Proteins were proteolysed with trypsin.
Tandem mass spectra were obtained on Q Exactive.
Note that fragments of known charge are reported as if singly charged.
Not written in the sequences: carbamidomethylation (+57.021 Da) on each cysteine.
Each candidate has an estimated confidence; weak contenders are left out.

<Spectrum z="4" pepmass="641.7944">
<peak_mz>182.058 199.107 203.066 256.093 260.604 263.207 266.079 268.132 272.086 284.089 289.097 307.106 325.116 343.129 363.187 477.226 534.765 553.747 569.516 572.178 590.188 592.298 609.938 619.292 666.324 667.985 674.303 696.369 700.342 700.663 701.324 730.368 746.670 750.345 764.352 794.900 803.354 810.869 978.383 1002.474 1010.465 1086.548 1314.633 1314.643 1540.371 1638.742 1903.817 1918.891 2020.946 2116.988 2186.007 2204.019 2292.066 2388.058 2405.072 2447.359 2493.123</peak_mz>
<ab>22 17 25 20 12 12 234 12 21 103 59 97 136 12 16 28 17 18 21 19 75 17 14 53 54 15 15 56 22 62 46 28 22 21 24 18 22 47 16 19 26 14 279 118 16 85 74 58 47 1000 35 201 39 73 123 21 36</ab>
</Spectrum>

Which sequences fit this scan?
ASDSSPTSNEEKPKKDEDAAAACR
Confidence: 99%

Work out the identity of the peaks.
int(PT) 199.107
int(SD) 203.066
b3-H2O 256.093
b4-H2O 343.129
y4 477.226
y10 2+ 553.747
y6 619.292
y12 2+ 666.324
y13 2+ 730.368
y21 3+ 764.352
y14 2+ 794.900
y9 978.383
y18 2+ 1010.465
y12-NH3 1314.633
y17 1918.891
y19 2116.988
y20-H2O 2186.007
y20 2204.019
y22-H2O 2388.058
y23 2493.123

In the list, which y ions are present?
y4, y6, y9, y10, y12, y13, y14, y17, y18, y19, y20, y21 and y23.

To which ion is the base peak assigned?
The peak at m/z 2116.988 is y19: the last 19 residues (PTSNEEKPKKDEDAAAACR), charge 1+.

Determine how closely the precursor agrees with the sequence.
The calculated m/z comes out at 641.7937, for an error of +1.1 ppm.

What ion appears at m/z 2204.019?
The peak at m/z 2204.019 is the ion y20, which here means the last 20 residues (SPTSNEEKPKKDEDAAAACR), charge 1+.